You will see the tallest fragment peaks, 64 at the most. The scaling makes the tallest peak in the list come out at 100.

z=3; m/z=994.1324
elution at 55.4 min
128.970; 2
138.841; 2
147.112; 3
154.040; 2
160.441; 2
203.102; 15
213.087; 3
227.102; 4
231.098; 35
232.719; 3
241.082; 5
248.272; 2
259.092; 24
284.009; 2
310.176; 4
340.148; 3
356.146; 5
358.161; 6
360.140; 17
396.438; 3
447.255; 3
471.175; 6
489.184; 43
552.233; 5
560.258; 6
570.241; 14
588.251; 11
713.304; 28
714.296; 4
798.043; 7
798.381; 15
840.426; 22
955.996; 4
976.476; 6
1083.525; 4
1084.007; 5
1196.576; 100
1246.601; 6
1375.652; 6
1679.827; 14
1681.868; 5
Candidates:
* TEEEVPEEELDPEERDNFLQQLYK at M+1 - 0.90
Modified residues: none
Molecular formula: C129H195N31O50
Share of listed intensity explained: 81%
Bond coverage: 8 of 23
Protein: AT-rich interactive domain-containing protein 4A (ARID4A, P29374)
Protein's organism: Homo sapiens
Order not shown by the fragments: T1-E2, P6-E7, E8-D11, P12-L22
Explained peaks:
1196.576  y19 2+
489.184  b4
231.098  b2
713.304  internal PEEELD
259.092  internal EE
840.426  y13 2+
360.140  b3
203.102  a2
1679.827  y13
570.241  b5-H2O
588.251  b5
358.161  internal EEV
471.175  b4-H2O
560.258  a5
241.082  internal EE-H2O
356.146  internal PEE
310.176  y2
227.102  internal PE
1083.525  y17 2+
340.148  internal EEV-H2O
213.087  b2-H2O
147.112  y1

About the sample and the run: Biological source: Homo sapiens. The protease used was trypsin. Frag. method: HCD.